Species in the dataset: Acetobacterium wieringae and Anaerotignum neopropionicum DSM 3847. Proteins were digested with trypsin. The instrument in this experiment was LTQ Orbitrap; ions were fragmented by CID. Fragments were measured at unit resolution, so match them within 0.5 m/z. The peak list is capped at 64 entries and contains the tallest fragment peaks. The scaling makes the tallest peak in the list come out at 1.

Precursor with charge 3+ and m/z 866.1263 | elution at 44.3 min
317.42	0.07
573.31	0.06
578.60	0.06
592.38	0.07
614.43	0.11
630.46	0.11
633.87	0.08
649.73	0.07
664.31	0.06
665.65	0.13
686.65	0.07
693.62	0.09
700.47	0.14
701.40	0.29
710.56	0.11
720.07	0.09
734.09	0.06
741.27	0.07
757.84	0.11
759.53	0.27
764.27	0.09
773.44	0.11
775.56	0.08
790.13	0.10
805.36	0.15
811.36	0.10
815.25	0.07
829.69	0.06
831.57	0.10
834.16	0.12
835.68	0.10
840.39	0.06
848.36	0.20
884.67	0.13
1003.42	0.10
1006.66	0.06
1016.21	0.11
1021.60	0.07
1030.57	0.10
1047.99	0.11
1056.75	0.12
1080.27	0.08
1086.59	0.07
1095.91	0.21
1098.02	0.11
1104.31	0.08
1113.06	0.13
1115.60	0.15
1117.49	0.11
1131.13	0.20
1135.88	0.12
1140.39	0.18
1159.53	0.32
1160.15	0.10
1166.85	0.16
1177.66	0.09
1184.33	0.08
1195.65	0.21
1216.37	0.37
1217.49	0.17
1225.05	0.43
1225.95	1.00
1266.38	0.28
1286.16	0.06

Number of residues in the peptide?
The peptide has 23 residues.

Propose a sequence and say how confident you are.
1. ELEILQNELLASQNELEANQAVK 99%

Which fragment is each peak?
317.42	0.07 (y3)
573.31	0.06 (?)
578.60	0.06 (?)
592.38	0.07 (?)
614.43	0.11 (?)
630.46	0.11 (y6)
633.87	0.08 (b11++)
649.73	0.07 (?)
664.31	0.06 (?)
665.65	0.13 (?)
686.65	0.07 (?)
693.62	0.09 (?)
700.47	0.14 (?)
701.40	0.29 (y13++)
710.56	0.11 (?)
720.07	0.09 (?)
734.09	0.06 (?)
741.27	0.07 (?)
757.84	0.11 (y14++)
759.53	0.27 (y7)
764.27	0.09 (?)
773.44	0.11 (?)
775.56	0.08 (?)
790.13	0.10 (?)
805.36	0.15 (?)
811.36	0.10 (?)
815.25	0.07 (?)
829.69	0.06 (?)
831.57	0.10 (?)
834.16	0.12 (?)
835.68	0.10 (?)
840.39	0.06 (b7)
848.36	0.20 (?)
884.67	0.13 (?)
1003.42	0.10 (?)
1006.66	0.06 (?)
1016.21	0.11 (?)
1021.60	0.07 (?)
1030.57	0.10 (?)
1047.99	0.11 (?)
1056.75	0.12 (y19++)
1080.27	0.08 (?)
1086.59	0.07 (?)
1095.91	0.21 (?)
1098.02	0.11 (?)
1104.31	0.08 (?)
1113.06	0.13 (y20++)
1115.60	0.15 (y10)
1117.49	0.11 (?)
1131.13	0.20 (?)
1135.88	0.12 (?)
1140.39	0.18 (?)
1159.53	0.32 (?)
1160.15	0.10 (?)
1166.85	0.16 (?)
1177.66	0.09 (y21++ or b10-H2O)
1184.33	0.08 (?)
1195.65	0.21 (b10)
1216.37	0.37 (?)
1217.49	0.17 (?)
1225.05	0.43 (?)
1225.95	1.00 (b22++)
1266.38	0.28 (?)
1286.16	0.06 (?)

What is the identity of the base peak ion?
The peak at m/z 1225.95 is b22++: the first 22 residues (ELEILQNELLASQNELEANQAV), charge 2+.

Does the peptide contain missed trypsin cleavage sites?
Missed sites: 0.

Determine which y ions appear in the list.
y3, y6, y7, y10, y13, y14, y19 and y20.

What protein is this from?
Leucine-rich repeat protein (LNN31_09625, A0ABY6H9A0, Acetobacterium wieringae), residues 249 to 271; the same sequence is also encoded elsewhere (other genes: 1).